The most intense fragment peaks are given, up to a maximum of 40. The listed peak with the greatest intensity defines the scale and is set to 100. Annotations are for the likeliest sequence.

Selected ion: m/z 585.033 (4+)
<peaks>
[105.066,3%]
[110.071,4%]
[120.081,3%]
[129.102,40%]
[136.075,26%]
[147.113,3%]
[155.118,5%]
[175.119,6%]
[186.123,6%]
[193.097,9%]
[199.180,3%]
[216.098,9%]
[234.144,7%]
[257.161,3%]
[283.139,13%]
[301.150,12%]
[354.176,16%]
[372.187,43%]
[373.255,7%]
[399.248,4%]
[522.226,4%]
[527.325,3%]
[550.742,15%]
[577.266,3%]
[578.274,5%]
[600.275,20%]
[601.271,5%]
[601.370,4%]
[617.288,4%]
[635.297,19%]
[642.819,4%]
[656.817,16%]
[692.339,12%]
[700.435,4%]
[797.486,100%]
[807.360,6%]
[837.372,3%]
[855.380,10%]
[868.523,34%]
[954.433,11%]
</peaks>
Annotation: none
Best candidate: unassigned
Measured neutral mass: 2336.103 Da

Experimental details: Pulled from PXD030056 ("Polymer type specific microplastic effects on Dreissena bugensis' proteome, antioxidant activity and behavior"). Organism(s): Dreissena rostriformis bugensis. The protease here was trypsin. Note that the instrument was Q Exactive HF-X.